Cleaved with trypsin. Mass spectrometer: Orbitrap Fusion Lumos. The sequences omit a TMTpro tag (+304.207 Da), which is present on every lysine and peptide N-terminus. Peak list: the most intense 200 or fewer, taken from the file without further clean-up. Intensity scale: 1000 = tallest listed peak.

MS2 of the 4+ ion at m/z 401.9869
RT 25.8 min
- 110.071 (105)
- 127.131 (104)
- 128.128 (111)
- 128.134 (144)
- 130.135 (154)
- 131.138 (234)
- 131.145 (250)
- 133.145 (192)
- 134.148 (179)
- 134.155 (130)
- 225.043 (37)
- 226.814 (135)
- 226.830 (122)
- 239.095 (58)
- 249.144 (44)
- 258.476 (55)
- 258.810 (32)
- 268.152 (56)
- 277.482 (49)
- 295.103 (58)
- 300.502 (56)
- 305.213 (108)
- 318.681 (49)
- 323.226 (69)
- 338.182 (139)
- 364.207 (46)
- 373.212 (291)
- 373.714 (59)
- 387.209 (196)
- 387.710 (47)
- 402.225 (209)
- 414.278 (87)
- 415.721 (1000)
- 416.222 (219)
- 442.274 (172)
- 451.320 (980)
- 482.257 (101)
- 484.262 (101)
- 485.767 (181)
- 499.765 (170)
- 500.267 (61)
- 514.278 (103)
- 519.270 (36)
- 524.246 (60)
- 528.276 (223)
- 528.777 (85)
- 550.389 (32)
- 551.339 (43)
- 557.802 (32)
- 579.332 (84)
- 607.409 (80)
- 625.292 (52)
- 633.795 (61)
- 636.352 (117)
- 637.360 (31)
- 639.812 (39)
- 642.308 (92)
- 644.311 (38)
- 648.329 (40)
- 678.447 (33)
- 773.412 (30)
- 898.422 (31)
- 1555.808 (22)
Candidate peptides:
1) HHGHGPAGVK - 0.99
PTMs: only the fixed ones
Precursor error: -0.5 ppm
Order not shown by the fragments: none
Interpreted peaks: b_5^2+ at 415.721, y_1 at 451.320, reporter at 131.145, reporter at 131.138, b_8^2+ at 528.276, b_5^2+ isotope at 416.222, b_4^2+ at 387.209, reporter at 133.145, reporter at 134.148, b_1 at 442.274, b_7^2+ at 499.765, reporter at 130.135, reporter at 128.134, reporter at 134.155, b_3 at 636.352, reporter at 128.128, cleaved tag at 305.213, H immonium at 110.071, reporter at 127.131, a_1 at 414.278, b_8^2+ isotope at 528.777, b_2 at 579.332, y_3 at 607.409, b_7^2+ isotope at 500.267, b_4^3+ at 258.476, b_5^3+ at 277.482, b_3^2+ at 318.681, b_4^2+ isotope at 387.710, a_2 at 551.339, b_8-H2O^2+ at 519.270, y_4 at 678.447, b_4^3+ isotope at 258.810, y_2 at 550.389, b_3 isotope at 637.360, b_4 at 773.412